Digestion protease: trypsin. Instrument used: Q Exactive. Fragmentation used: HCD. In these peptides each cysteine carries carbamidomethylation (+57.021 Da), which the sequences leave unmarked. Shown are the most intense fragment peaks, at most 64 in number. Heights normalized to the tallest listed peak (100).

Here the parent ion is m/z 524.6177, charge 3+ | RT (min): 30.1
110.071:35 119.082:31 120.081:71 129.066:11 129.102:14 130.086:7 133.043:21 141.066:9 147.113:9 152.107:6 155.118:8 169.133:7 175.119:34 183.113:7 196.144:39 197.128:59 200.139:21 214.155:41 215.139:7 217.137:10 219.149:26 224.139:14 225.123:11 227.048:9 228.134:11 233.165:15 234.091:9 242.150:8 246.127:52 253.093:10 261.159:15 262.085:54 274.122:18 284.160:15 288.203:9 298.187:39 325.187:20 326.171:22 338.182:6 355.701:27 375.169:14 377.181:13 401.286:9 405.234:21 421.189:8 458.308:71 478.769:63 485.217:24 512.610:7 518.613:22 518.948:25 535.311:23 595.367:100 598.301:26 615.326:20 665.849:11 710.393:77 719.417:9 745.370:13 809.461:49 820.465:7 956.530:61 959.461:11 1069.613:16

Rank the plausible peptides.
- QLTCIFVDHGLLR (99%)

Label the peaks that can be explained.
595.367 y5+; 710.393 y6+; 120.081 immonium F; 458.308 y4+; 478.769 y8++; 956.530 y8+; 197.128 int(LT-H2O); 262.085 int(TC); 246.127 int(CI-CO); 809.461 y7+; 214.155 a2+; 298.187 y5++; 110.071 immonium H; 175.119 y1+; 355.701 y6++; 598.301 b5-H2O+; 518.948 precursor-H2O+++ isotope; 485.217 b4-H2O+; 535.311 y9++; 518.613 precursor-H2O+++; 326.171 b3-NH3+; 133.043 immonium C(cam); 405.234 y7++; 325.187 b3-H2O+; 615.326 y10++; 274.122 int(CI); 1069.613 y9+; 261.159 int(IF); 233.165 int(IF-CO); 224.139 b2-H2O+; 375.169 int(LTC); 745.370 b6-H2O+; 225.123 b2-NH3+; 959.461 b8-H2O+; 665.849 y11++; 253.093 int(DH); 288.203 y2+; 401.286 y3+; 234.091 int(TC-CO); 242.150 b2+; 421.189 int(CIF); 215.139 int(LT)

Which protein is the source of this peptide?
GMP synthase [glutamine-hydrolyzing] (guaA, A3DCD4, Acetivibrio thermocellus), residues 242 to 254.

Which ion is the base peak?
The ion y5+ gives the peak at m/z 595.367; it corresponds to the last 5 residues (HGLLR), charge 1+.